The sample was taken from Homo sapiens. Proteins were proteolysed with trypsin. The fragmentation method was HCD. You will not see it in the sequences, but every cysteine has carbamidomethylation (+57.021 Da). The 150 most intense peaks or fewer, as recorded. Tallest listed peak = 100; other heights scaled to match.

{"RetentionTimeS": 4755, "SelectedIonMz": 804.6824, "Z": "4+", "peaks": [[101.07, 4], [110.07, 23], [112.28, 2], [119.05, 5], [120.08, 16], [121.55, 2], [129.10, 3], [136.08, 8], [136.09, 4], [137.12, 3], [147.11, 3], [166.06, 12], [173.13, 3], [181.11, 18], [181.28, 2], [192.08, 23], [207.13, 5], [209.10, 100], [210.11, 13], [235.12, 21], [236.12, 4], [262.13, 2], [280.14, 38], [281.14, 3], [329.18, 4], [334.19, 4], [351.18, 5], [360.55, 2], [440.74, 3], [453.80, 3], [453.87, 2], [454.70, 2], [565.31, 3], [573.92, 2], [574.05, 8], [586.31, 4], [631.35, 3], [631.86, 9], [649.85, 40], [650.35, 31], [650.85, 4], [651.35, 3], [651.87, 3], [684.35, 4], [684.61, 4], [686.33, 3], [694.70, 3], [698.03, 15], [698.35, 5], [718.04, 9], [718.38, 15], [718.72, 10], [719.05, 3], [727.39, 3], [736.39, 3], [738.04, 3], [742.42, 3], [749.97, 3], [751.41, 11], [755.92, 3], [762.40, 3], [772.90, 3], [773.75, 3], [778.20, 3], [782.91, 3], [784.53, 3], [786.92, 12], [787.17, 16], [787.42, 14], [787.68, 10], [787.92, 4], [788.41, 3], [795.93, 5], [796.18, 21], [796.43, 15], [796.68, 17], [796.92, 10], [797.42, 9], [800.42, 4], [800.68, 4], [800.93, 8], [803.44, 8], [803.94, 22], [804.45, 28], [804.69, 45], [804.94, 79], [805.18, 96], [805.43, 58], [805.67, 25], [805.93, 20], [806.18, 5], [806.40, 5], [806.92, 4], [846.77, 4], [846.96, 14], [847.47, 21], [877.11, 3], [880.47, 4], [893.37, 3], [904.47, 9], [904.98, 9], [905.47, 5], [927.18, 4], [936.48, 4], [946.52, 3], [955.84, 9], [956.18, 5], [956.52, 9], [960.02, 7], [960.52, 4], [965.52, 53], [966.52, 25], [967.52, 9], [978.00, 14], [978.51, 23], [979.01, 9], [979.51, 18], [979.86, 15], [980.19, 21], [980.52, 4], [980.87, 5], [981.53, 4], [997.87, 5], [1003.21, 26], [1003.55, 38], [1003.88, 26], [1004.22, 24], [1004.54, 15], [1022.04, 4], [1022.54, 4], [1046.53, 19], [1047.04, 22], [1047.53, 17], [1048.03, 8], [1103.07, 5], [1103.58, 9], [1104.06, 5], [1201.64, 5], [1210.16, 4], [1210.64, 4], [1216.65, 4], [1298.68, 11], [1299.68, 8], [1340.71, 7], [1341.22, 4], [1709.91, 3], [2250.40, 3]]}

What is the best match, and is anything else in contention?
AHAASVFLTLLHFDSPPIPHVPHRGELEK
Reliability: 0.99
Runners-up: n/a

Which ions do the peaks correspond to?
147.11 = y1 | 965.52 = y8 | 1201.64 = y10 | 1298.68 = y11 | 649.85 = y11 2+ | 846.96 = y15 2+ | 904.47 = y16 2+ | 978.00 = y17 2+ | 1046.53 = y18 2+ | 698.03 = y18 3+ | 1103.07 = y19 2+ | 1210.16 = y21 2+ | 955.84 = y25 3+ | 1003.21 = y27 3+ | 786.92 = y28 4+ | 209.10 = b2 | 280.14 = b3 | 351.18 = b4 | 684.35 = b7 | 631.35 = b12 2+ | 762.40 = b14 2+ | 718.04 = b20 3+ | 129.10 = y1-H2O | 262.13 = b3-H2O | 880.47 = b9-H2O | 440.74 = b9-H2O 2+ | 796.92 = b15-H2O 2+ | 1340.71 = b25-H2O 2+ | 181.11 = a2 | 800.42 = precursor-NH3 4+ | 804.69 = precursor 4+ | 207.13 = internal PH-CO | 235.12 = internal PH | 329.18 = internal AASV | 334.19 = internal PHV | 110.07 = Imm-H | 120.08 = Imm-F | 210.11 = b2 iso1 | 236.12 = internal PH iso1 | 281.14 = b3 iso1 | 650.35 = y11 2+ iso1 | 650.85 = y11 2+ iso2 | 651.35 = y11 2+ iso3 | 718.38 = b20 3+ iso1 | 718.72 = b20 3+ iso2 | 719.05 = b20 3+ iso3 | 787.17 = y28 4+ iso1 | 787.42 = y28 4+ iso2 | 787.68 = y28 4+ iso3 | 797.42 = b15-H2O 2+ iso1 | 804.94 = precursor 4+ iso1 | 805.18 = precursor 4+ iso2 | 805.43 = precursor 4+ iso3 | 904.98 = y16 2+ iso1 | 956.18 = y25 3+ iso1 | 956.52 = y25 3+ iso2 | 966.52 = y8 iso1 | 967.52 = y8 iso2 | 978.51 = y17 2+ iso1 | 979.01 = y17 2+ iso2 | 979.51 = y17 2+ iso3 | 1003.55 = y27 3+ iso1 | 1003.88 = y27 3+ iso2 | 1004.22 = y27 3+ iso3 | 1047.04 = y18 2+ iso1 | 1047.53 = y18 2+ iso2 | 1048.03 = y18 2+ iso3 | 1103.58 = y19 2+ iso1 | 1299.68 = y11 iso1 | 1341.22 = b25-H2O 2+ iso1